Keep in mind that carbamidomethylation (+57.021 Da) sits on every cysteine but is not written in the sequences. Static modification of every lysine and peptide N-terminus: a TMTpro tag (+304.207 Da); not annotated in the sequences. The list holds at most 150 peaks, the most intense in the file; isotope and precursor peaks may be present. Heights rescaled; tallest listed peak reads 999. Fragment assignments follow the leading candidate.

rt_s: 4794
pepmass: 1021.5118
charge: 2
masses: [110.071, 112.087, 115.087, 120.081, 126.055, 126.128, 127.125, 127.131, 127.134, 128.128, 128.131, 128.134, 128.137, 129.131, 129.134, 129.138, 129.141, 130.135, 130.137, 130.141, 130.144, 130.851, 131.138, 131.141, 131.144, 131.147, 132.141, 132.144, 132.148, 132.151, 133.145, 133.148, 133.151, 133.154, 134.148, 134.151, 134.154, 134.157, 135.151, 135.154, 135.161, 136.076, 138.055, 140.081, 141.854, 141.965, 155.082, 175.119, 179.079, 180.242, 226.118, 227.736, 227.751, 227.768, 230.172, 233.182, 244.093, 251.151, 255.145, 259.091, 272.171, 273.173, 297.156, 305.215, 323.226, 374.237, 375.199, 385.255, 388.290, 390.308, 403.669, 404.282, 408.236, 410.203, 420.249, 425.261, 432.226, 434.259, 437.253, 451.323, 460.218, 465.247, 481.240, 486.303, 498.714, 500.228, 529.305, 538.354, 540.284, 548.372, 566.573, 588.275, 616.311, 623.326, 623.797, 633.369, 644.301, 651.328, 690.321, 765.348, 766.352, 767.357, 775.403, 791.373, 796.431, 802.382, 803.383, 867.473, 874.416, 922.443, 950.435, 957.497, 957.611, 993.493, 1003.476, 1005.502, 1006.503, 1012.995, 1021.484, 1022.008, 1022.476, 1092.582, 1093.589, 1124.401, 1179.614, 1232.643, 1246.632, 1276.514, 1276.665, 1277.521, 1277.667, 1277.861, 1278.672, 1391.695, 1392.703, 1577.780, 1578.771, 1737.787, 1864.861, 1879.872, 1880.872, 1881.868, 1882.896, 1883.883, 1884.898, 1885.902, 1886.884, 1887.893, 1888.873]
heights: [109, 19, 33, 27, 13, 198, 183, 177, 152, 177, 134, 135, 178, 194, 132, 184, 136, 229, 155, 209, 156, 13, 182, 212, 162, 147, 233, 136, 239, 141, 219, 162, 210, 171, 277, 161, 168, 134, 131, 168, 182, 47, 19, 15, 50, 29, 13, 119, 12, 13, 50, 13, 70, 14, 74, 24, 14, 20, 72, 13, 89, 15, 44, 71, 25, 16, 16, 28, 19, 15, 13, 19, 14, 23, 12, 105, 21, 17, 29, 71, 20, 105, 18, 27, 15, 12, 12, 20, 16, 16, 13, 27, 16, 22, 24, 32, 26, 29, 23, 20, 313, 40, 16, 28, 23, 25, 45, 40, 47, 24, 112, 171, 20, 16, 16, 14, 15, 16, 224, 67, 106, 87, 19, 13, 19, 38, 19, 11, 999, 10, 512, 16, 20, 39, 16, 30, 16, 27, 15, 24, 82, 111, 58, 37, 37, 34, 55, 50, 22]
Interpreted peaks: imm. R-NH3 = 112.087 | imm. F = 120.081 | tag reporter = 126.128 | tag reporter = 127.125 | tag reporter = 127.131 | tag reporter = 127.134 | tag reporter = 128.128 | tag reporter = 128.131 | tag reporter = 128.134 | tag reporter = 128.137 | tag reporter = 129.131 | tag reporter = 129.134 | tag reporter = 129.138 | tag reporter = 129.141 | tag reporter = 130.135 | tag reporter = 130.137 | tag reporter = 130.141 | tag reporter = 130.144 | tag reporter = 131.138 | tag reporter = 131.141 | tag reporter = 131.144 | tag reporter = 131.147 | tag reporter = 132.141 | tag reporter = 132.144 | tag reporter = 132.148 | tag reporter = 132.151 | tag reporter = 133.145 | tag reporter = 133.148 | tag reporter = 133.151 | tag reporter = 133.154 | tag reporter = 134.148 | tag reporter = 134.151 | tag reporter = 134.154 | tag reporter = 134.157 | tag reporter = 135.151 | tag reporter = 135.154 | tag reporter = 135.161 | imm. Y = 136.076 | y1 = 175.119 | int(PQ) = 226.118 | y2-NH3 = 255.145 | y2 = 272.171 | y2 13C = 273.173 | int(PQA) = 297.156 | whole tag = 305.215 | y3 = 385.255 | int(PSPQ) = 410.203 | a1 = 437.253 | int(PQAY) = 460.218 | b1 = 465.247 | int(PSPQA) = 481.240 | y4 = 486.303 | a2 = 623.326 | y5 = 633.369 | int(PSPQAY) = 644.301 | b2 = 651.328 | b3 = 766.352 | b3 13C = 767.357 | y6 = 796.431 | y7 = 867.473 | a5 = 922.443 | b5 = 950.435 | parent-NH3++ = 1012.995 | y9 = 1092.582 | y9 13C = 1093.589 | y10 = 1179.614 | y11 = 1276.665 | y11 13C = 1277.667 | y11 13C2 = 1278.672 | y12 = 1391.695 | y12 13C = 1392.703 | y13 = 1577.780 | y13 13C = 1578.771
First choice: CWDPSPQAYFTLPR, secure, 99%
Modifications: only the fixed ones | Precursor error: +1.9 ppm | Bonds covered: 12 of 13 | Source protein: Segment polarity protein dishevelled homolog DVL-2 (DVL2, O14641) | Residues: 354-367 | Measured neutral mass: 2041.009 Da | Order not fixed by the main ion series: P6-Q7

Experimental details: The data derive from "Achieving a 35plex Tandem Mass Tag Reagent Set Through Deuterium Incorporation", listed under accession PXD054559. Sample organism: Homo sapiens. Conditions of this sample: material: cells. The proteins were cleaved with trypsin. Fragmentation by HCD.